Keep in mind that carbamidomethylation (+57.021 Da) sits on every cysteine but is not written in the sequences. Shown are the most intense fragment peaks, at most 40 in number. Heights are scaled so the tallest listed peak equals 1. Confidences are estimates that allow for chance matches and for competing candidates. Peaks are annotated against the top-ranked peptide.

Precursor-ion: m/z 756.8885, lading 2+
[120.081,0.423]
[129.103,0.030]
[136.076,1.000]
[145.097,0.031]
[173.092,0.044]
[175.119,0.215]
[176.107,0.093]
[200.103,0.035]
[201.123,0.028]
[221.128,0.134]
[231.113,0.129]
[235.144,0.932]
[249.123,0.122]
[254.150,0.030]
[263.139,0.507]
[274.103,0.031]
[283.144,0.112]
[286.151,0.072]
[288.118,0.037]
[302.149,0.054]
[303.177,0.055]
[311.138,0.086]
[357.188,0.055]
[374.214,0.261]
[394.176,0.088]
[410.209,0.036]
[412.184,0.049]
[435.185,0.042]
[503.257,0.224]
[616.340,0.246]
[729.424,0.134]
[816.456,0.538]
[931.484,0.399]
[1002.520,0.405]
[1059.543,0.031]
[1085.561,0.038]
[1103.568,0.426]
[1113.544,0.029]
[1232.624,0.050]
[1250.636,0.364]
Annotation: y1 (175.119); y2 (303.177); y3 (374.214); y4 (503.257); y5 (616.340); y6 (729.424); y7 (816.456); y8 (931.484); y9 (1002.520); y10 (1103.568); y11 (1250.636); b2 (263.139); b3 (410.209); y2-NH3 (286.151); y3-NH3 (357.188); y10-H2O (1085.561); y11-H2O (1232.624); a2 (235.144); int. TA-CO (145.097); int. TA (173.092); int. AQ (200.103); int. SL (201.123); int. FT-CO (221.128); int. FT-H2O (231.113); int. FT (249.123); int. ADS (274.103); int. YF-CO (283.144); int. TAD (288.118); int. YF (311.138); int. YFT-H2O (394.176); int. YFT (412.184); int. FTAD (435.185); immonium F (120.081); immonium Y (136.076)
Proposed sequence: VYFTADSLIEAQR [almost certain]
Modified residues: none | Theoretical neutral mass: 1511.7620 Da | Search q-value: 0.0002 | Protein's organism: Treponema denticola | Precursor neutral mass: 1511.762 Da | Residues whose order the peaks leave open: V1-Y2

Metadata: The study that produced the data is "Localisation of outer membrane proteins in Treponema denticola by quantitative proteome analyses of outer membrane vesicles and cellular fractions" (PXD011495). The sample material stems from Treponema denticola ATCC 35405. Sample details: strain: ATCC 35405. Digestion protease: trypsin. MS used: Q Exactive.